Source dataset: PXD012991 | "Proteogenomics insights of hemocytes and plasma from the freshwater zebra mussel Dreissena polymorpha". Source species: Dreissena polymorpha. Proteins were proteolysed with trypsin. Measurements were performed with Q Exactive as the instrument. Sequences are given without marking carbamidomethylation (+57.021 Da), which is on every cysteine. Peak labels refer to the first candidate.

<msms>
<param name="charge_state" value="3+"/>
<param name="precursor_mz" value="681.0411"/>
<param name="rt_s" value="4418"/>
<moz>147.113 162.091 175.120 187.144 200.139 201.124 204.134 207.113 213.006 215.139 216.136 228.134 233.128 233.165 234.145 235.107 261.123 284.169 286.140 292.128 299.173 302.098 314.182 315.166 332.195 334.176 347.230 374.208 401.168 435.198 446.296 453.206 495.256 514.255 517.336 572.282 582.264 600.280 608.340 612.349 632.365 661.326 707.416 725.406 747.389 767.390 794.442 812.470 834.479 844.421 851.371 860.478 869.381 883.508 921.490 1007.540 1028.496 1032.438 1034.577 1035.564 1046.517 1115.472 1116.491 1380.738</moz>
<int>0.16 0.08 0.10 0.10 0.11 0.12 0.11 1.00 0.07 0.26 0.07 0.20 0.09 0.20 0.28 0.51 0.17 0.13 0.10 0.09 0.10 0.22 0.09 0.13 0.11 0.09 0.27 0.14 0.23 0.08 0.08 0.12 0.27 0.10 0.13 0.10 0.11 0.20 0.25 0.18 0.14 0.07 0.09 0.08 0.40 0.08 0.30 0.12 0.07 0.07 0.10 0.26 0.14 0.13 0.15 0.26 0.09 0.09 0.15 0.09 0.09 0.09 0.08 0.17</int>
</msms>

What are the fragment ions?
207.11 a2
235.11 b2
747.39 y7
234.15 y2
347.23 y3
860.48 y8
215.14 y4-NH3++
1007.54 y9
401.17 int(DDAV)
302.10 int(DDA)
228.13 int(VQ)
1380.74 y12
261.12 int(PY)
147.11 y1
1034.58 b9
921.49 b8
374.21 int(PYI)
632.37 y6
517.34 y5
201.12 int(IS)
200.14 int(AK)
299.17 int(VQA)
286.14 int(DAV)
233.13 int(PY-CO)
334.18 b3
446.30 y4
216.14 y2-H2O

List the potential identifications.
SFVQAKPYIFIDDAVISK (confident)

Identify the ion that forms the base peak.
At m/z 207.113: a2, corresponding to the first 2 residues (SF), charge 1+, minus CO.

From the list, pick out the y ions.
y1, y2, y3, y4, y5, y6, y7, y8, y9 and y12.

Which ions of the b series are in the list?
b2, b3, b8 and b9.